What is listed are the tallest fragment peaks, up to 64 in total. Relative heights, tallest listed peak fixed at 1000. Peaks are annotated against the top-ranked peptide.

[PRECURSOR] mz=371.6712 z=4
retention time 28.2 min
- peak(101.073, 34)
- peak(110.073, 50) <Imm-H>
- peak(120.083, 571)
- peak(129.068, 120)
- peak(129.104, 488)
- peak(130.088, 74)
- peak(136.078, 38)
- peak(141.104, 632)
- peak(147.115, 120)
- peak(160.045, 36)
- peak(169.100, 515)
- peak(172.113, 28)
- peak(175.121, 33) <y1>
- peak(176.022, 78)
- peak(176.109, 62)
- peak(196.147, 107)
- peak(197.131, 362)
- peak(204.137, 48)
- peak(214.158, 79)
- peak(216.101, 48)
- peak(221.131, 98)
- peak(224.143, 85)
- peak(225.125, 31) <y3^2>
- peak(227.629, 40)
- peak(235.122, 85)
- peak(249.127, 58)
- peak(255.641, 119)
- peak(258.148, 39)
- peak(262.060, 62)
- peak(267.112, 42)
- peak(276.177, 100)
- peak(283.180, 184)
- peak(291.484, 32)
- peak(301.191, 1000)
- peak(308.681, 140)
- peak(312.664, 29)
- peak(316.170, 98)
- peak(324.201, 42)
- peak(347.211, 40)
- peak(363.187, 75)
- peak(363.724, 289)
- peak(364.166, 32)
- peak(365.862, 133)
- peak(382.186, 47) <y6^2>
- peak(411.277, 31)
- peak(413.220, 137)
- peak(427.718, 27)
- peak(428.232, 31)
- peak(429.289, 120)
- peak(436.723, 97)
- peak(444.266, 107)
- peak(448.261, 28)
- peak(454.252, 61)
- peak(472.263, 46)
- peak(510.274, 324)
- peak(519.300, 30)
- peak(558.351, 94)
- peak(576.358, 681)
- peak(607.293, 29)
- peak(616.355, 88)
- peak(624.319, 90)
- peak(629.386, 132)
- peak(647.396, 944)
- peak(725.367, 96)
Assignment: EMTEMVNAEHHR [fairly high, 90%]
PTMs: none
Formula: C59H94N20O21S2
Monoisotopic mass: 1482.6344 Da
Error: +14.3 ppm
Share of listed intensity explained: 2%
Bond coverage: 3 of 11
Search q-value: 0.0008
Residues the ladder does not order: E1-V6, N7-E9

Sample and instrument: Conditions of this sample: material: bacterial cells; medium: meat simulation medium; time: exponential growth phase. Digestion enzyme: trypsin. Mass spectrometer: Q Exactive HF-X. Fragmentation method: HCD.